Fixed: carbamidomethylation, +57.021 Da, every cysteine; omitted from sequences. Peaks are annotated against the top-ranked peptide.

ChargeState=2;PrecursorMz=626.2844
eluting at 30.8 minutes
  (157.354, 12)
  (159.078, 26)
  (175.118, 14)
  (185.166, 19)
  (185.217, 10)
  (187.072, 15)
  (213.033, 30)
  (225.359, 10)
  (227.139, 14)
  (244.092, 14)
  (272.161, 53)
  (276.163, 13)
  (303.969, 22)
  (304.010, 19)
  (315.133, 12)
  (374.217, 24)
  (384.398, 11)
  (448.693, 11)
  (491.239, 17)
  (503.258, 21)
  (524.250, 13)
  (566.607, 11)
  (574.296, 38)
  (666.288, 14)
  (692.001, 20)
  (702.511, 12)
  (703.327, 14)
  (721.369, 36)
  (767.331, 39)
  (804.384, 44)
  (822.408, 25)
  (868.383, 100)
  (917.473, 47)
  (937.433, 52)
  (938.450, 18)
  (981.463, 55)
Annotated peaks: 159.078: a2+, 175.118: y1+, 187.072: b2+, 315.133: b3+, 374.217: y3+, 503.258: y4+, 524.250: y9-H2O++, 574.296: y5+, 721.369: y6+, 822.408: y7+, 937.433: y8+
Matches:
1. DAQDTFAEAQR (99%)
Formula: C51H78N16O21 | Precursor error: +1.2 ppm | Matched intensity: 30% | Protein: Mitochondrial disaggregase (clpb, A0A8M3AT32) | Protein positions: 274-284 | Observed mass: 1250.554 Da | Residues the ladder does not order: D1-A2, A9-Q10

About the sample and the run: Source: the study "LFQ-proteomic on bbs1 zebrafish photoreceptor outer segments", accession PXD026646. Sample organism: Danio rerio. Outer segments isolated from dissected retinae, sucrose gradient enrichment, iST kit digestion (trypsin), iRT spike-in; nanoLC C18 (M-Class) on Q Exactive HF-X, DDA top20 HCD, label-free quantification. Conditions of this sample: material: photoreceptor outer segments (retina); genotype: bbs1 knockout; time: adult, 5 months; extract: sucrose gradient enriched outer segments. Proteins were proteolysed with trypsin. Fragmentation used: HCD.